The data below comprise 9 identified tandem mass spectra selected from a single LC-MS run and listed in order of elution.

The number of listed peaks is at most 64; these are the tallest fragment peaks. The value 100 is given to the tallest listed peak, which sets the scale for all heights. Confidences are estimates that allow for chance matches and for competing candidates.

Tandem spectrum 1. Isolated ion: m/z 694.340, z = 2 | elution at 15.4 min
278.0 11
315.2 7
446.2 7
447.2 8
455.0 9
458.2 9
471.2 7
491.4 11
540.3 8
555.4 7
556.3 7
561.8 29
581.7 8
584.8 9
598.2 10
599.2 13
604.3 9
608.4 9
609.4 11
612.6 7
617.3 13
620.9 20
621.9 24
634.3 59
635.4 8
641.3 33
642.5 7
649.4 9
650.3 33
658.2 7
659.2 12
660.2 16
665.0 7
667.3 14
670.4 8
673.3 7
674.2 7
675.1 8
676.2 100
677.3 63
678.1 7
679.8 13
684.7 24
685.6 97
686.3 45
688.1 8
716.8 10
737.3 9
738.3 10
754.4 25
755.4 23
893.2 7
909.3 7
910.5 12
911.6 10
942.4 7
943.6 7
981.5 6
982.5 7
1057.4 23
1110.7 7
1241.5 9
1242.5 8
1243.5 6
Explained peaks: 446.2 y4 | 754.4 y7 | 910.5 y8 | 981.5 y9 | 491.4 y9 2+ | 1110.7 y10 | 278.0 b2 | 634.3 b5 | 942.4 b8 | 1241.5 b11 | 315.2 y3-NH3 | 737.3 y7-NH3 | 617.3 b5-NH3 | 685.6 precursor-H2O 2+ | 686.3 precursor-NH3 2+ | 635.4 b5 isotope | 1242.5 b11 isotope
Rank 1: YNEARPPNNGQK
Assignment confidence: confident, 99%

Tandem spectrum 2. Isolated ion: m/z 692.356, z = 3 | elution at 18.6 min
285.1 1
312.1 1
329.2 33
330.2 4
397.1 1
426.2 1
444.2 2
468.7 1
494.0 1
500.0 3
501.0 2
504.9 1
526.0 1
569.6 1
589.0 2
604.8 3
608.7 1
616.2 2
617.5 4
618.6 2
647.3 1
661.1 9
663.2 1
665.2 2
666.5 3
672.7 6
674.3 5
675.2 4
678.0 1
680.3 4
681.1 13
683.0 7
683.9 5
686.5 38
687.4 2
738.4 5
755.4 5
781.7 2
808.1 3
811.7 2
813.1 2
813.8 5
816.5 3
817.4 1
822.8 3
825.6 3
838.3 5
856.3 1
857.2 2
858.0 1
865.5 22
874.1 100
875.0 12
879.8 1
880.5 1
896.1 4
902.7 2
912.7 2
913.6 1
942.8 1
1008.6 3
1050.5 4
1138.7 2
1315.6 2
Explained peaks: 329.2 y3 | 444.2 y4 | 661.1 y12 2+ | 896.1 y16 2+ | 755.4 b6 | 1050.5 b9 | 674.3 b12 2+ | 816.5 b14 2+ | 874.1 b15 2+ | 902.7 b16 2+ | 1008.6 y9-NH3 | 686.5 precursor-H2O 3+
Rank 1: QRFPPETGHPSLQRDGPR
Assignment confidence: confident, 99%

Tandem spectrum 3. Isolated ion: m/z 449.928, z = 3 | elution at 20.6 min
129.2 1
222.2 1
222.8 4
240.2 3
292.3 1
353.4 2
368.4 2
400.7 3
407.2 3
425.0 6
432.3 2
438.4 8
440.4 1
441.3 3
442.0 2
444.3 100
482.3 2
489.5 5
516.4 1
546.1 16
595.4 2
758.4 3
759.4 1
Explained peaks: 444.3 y4 | 222.8 y4 2+ | 425.0 y7 2+ | 489.5 y8 2+ | 546.1 y9 2+ | 407.2 y10 3+ | 758.4 b6-H2O | 759.4 b6-H2O isotope
Rank 1: EKLEIYKPTAR
Assignment confidence: confident, 99%

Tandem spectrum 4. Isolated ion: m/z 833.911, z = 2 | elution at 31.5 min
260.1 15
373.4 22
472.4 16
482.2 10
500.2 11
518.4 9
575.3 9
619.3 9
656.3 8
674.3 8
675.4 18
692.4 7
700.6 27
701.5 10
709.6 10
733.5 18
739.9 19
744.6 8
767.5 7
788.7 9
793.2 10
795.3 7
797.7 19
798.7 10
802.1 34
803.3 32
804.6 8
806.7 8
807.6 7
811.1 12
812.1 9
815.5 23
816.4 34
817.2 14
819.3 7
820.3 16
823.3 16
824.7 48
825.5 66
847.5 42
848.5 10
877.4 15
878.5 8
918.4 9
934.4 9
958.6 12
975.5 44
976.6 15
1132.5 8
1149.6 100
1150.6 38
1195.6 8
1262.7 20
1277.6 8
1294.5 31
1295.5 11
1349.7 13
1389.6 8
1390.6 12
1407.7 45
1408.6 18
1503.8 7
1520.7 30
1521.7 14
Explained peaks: 260.1 y2 | 373.4 y3 | 472.4 y4 | 619.3 y5 | 733.5 y6 | 847.5 y7 | 975.5 y8 | 1149.6 y9 | 575.3 y9 2+ | 1262.7 y10 | 1349.7 y11 | 675.4 y11 2+ | 739.9 y12 2+ | 518.4 b5 | 692.4 b6 | 820.3 b7 | 934.4 b8 | 1195.6 b10 | 1294.5 b11 | 1407.7 b12 | 1520.7 b13 | 1132.5 y9-NH3 | 500.2 b5-H2O | 674.3 b6-H2O | 1277.6 b11-NH3 | 1389.6 b12-H2O | 1390.6 b12-NH3 | 1503.8 b13-NH3 | 824.7 precursor-H2O 2+ | 848.5 y7 isotope | 976.6 y8 isotope | 1150.6 y9 isotope | 1295.5 b11 isotope | 1408.6 b12 isotope | 1521.7 b13 isotope
Rank 1: TSESLC[+71.0371]QNNM[+15.9949]VILK
Assignment confidence: fairly confident, 90%

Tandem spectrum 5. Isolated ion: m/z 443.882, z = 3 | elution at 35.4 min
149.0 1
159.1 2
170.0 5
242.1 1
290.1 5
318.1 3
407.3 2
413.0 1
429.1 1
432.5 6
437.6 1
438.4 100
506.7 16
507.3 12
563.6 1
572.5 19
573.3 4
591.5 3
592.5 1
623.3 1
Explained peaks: 506.7 y8 2+ | 572.5 y9 2+ | 318.1 b2
Rank 1: WMSC[+71.0371]KSEFLK
Assignment confidence: fairly confident, 90%

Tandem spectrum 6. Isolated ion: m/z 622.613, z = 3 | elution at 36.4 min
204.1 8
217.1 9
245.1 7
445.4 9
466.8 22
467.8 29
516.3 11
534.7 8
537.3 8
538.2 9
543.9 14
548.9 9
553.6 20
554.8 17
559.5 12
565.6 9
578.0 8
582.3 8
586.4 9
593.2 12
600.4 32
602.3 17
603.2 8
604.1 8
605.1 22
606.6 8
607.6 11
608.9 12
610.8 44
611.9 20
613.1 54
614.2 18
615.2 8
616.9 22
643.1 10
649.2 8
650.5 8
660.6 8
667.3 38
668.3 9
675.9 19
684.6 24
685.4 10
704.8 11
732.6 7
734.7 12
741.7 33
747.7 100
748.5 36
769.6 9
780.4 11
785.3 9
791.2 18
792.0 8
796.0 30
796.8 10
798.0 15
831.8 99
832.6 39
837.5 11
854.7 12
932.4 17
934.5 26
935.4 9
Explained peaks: 538.2 y4 | 667.3 y5 | 780.4 y6 | 837.5 y7 | 934.5 y8 | 467.8 y8 2+ | 660.6 y11 2+ | 796.0 y13 2+ | 932.4 b7 | 466.8 b7 2+ | 543.9 b9 2+ | 600.4 b10 2+ | 534.7 b9-H2O 2+ | 616.9 precursor-H2O 3+ | 668.3 y5 isotope | 935.4 y8 isotope
Rank 1: TC[+71.0371]DRPNC[+71.0371]PGIEDTFR
Assignment confidence: fairly confident, 90%

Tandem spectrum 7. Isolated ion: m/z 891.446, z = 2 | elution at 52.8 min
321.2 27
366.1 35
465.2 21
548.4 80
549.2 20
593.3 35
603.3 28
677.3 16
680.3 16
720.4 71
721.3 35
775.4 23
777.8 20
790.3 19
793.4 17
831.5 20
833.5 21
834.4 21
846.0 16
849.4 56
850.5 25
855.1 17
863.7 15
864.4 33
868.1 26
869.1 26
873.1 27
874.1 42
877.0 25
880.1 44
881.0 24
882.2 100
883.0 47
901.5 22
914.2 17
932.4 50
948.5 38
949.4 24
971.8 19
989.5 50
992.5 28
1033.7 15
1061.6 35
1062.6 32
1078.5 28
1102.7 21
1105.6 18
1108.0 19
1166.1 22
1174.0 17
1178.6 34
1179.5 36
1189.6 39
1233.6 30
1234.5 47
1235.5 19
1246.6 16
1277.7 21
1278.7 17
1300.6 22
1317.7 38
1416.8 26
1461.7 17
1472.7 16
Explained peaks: 321.2 y2 | 548.4 y4 | 677.3 y5 | 790.3 y6 | 989.5 y8 | 1102.7 y9 | 1189.6 y10 | 1317.7 y11 | 1416.8 y12 | 366.1 b3 | 465.2 b4 | 593.3 b5 | 680.3 b6 | 793.4 b7 | 864.4 b8 | 992.5 b9 | 1105.6 b10 | 1234.5 b11 | 1461.7 b13 | 901.5 y7-NH3 | 775.4 b7-H2O | 882.2 precursor-H2O 2+ | 549.2 y4 isotope | 1235.5 b11 isotope
Rank 1: [+42.0106]-ADHVQSLAQLENLC[+71.0371]K
Assignment confidence: fairly confident, 90%

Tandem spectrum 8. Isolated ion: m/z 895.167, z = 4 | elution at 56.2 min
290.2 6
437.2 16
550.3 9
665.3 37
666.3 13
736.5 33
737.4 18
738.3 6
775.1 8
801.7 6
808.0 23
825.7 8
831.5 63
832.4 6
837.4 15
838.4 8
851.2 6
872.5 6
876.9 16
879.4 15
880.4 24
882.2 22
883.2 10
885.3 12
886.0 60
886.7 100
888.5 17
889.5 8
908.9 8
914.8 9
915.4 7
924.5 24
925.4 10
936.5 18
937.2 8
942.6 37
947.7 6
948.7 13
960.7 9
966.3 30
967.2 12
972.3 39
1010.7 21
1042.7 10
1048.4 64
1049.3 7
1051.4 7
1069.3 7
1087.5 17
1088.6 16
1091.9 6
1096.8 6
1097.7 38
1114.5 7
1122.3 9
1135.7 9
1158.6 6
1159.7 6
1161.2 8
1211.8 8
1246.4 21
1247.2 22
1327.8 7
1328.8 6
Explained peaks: 290.2 y2 | 437.2 y3 | 550.3 y4 | 665.3 y5 | 736.5 y6 | 837.4 y7 | 924.5 y8 | 1087.5 y9 | 1158.6 y10 | 1114.5 b9 | 1211.8 b10 | 872.5 b14 2+ | 1161.2 b19 2+ | 1246.4 b21 2+ | 831.5 b21 3+ | 1327.8 b22 2+ | 914.8 b23 3+ | 666.3 y5 isotope | 737.4 y6 isotope | 838.4 y7 isotope | 925.4 y8 isotope
Rank 1: YMHKVINDLPSC[+71.0371]PC[+71.0371]SYPTEVAYSTADIFDR
Assignment confidence: fairly confident, 90%

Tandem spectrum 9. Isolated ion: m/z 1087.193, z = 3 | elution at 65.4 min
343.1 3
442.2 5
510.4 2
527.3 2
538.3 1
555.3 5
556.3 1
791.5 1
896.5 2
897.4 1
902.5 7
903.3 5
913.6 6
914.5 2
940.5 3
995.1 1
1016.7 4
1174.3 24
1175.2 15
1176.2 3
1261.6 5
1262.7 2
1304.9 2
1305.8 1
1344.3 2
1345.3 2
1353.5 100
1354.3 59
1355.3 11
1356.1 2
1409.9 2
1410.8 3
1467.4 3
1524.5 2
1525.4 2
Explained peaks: 791.5 y6 | 1174.3 y20 2+ | 1304.9 y22 2+ | 1353.5 y23 2+ | 902.5 y23 3+ | 1409.9 y24 2+ | 940.5 y24 3+ | 1467.4 y25 2+ | 1016.7 y26 3+ | 442.2 b4 | 555.3 b5 | 1344.3 y23-H2O 2+ | 556.3 b5 isotope
Rank 1: VINDLPSC[+71.0371]PC[+71.0371]SYPTEVAYSTADIFDRIK
Assignment confidence: fairly confident, 90%

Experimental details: The sample material stems from Mus musculus. Recombinant His-tagged mouse ISM1 protein, purified; LC-MS on an Agilent 6220 time-of-flight instrument. Experimental condition: material: purified recombinant protein (ISM1-His); genotype: recombinant His-tagged Ism1; method: LC-MS, 6220 time-of-flight. Proteolytic enzyme: trypsin. The peptide ions were fragmented by CID. Low-resolution MS/MS; allow 0.5 m/z on fragment masses.